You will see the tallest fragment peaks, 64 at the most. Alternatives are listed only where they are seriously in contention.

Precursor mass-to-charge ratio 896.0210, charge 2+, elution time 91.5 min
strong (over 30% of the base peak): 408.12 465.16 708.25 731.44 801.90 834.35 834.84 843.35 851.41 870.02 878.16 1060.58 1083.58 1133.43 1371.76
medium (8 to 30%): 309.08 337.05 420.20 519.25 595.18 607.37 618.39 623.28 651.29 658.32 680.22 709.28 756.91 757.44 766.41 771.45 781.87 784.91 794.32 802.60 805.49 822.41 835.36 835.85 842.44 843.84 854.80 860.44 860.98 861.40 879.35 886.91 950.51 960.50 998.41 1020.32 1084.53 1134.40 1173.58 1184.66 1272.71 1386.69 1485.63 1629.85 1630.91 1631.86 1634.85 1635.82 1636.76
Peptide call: [TMTpro]-DVVLPLQDVVYAR (prob. 90%)
Precursor mass error: +0.7 ppm
Bond coverage: 5 of 12
Protein's organism: Streptomyces formicae
Neutral mass: 1790.027 Da
Order not shown by the fragments: P5-D8, V9-R13
Peak annotations: y5 at 607.37, y9 at 1060.58, y10 at 1173.58, y11 at 1272.71, y12 at 1371.76, b1 at 420.20, b2 at 519.25, b3 at 618.39, b4 at 731.44, b8 at 1184.66, precursor-H2O++ at 886.91

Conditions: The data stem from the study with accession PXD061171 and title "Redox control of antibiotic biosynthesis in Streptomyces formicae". Sample source (organism): Streptomyces formicae. Experimental condition: material: whole-cell biomass; medium: SFM agar; time: 5 days growth. The peptides come from proteins digested with trypsin. Measured on Orbitrap Eclipse (CID). Low-resolution MS/MS; allow 0.5 m/z on fragment masses.